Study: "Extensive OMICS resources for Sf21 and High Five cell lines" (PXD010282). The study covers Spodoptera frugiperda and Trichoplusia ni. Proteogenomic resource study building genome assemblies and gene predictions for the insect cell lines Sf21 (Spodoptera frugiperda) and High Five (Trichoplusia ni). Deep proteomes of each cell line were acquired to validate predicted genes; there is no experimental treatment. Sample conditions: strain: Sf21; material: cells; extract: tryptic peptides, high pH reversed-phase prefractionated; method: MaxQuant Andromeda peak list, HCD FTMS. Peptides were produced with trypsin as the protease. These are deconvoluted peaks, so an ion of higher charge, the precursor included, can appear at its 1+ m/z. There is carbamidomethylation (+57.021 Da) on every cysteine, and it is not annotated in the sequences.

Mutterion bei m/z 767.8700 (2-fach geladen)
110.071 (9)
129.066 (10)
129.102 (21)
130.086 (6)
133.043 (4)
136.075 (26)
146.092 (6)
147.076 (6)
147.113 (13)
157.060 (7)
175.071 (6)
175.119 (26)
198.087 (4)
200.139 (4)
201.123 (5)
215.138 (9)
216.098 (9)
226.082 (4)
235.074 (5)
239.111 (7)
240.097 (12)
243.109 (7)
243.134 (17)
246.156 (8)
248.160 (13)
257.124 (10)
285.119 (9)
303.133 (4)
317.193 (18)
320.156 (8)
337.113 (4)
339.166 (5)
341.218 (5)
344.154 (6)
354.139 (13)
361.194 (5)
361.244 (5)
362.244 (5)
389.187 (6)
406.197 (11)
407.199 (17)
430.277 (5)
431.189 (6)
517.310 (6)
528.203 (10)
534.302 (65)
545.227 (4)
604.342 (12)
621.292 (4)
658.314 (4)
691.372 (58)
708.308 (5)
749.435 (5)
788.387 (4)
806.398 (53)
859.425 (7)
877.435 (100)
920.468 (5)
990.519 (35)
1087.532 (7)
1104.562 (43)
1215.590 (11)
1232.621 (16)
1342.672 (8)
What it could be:
- SSQQNLADSSSIAAR	90%
Mods: none
Elemental formula: C60H103N21O26
Calculated monoisotopic mass: 1533.7383 Da
Explained intensity: 60%
Backbone bonds with an ion: 13 of 14
Precursor neutral mass: 1533.725 Da
Peptide ends: one end was not made by the enzyme
Annotation:
110.071 (9) (?)
129.066 (10) (?)
129.102 (21) (?)
130.086 (6) (?)
133.043 (4) (?)
136.075 (26) (?)
146.092 (6) (?)
147.076 (6) (a2)
147.113 (13) (?)
157.060 (7) (b2-H2O)
175.071 (6) (b2)
175.119 (26) (y1)
198.087 (4) (internal-SQ-H2O)
200.139 (4) (?)
201.123 (5) (internal-SI)
215.138 (9) (?)
216.098 (9) (internal-SQ)
226.082 (4) (?)
235.074 (5) (?)
239.111 (7) (?)
240.097 (12) (?)
243.109 (7) (internal-QN)
243.134 (17) (?)
246.156 (8) (y2)
248.160 (13) (?)
257.124 (10) (internal-QQ)
285.119 (9) (b3-H2O)
303.133 (4) (?)
317.193 (18) (y3)
320.156 (8) (?)
337.113 (4) (?)
339.166 (5) (?)
341.218 (5) (?)
344.154 (6) (internal-SQQ)
354.139 (13) (?)
361.194 (5) (?)
361.244 (5) (?)
362.244 (5) (?)
389.187 (6) (?)
406.197 (11) (?)
407.199 (17) (?)
430.277 (5) (y4)
431.189 (6) (b4)
517.310 (6) (y5)
528.203 (10) (b5-NH3)
534.302 (65) (?)
545.227 (4) (b5)
604.342 (12) (y6)
621.292 (4) (?)
658.314 (4) (b6)
691.372 (58) (y7)
708.308 (5) (?)
749.435 (5) (?)
788.387 (4) (y8-H2O)
806.398 (53) (y8)
859.425 (7) (y9-H2O)
877.435 (100) (y9)
920.468 (5) (?)
990.519 (35) (y10)
1087.532 (7) (y11-NH3)
1104.562 (43) (y11)
1215.590 (11) (y12-NH3)
1232.621 (16) (y12)
1342.672 (8) (y13-H2O)